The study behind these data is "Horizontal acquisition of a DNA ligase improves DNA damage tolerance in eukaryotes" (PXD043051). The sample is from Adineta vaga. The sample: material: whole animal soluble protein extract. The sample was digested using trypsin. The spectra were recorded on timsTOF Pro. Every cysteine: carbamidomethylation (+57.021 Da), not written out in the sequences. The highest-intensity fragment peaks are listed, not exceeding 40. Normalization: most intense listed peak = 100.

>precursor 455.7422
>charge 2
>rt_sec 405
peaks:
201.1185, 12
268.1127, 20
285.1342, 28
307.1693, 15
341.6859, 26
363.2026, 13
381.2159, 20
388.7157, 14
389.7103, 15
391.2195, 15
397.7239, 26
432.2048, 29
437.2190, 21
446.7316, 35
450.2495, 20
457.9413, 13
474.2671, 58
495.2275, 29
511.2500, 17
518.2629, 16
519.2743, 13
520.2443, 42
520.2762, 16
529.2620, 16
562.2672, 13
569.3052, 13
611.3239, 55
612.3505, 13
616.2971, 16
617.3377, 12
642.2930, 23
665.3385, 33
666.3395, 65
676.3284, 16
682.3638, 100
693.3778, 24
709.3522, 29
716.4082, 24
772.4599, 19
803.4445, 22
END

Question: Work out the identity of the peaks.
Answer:
y4	474.2671
y5	611.3239
y6	682.3638
y6++	341.6859
y7++	391.2195
b4	437.2190
precursor-H2O++	446.7316

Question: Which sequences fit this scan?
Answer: {"EVAHDLAR": "confident"}

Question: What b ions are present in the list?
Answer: b4.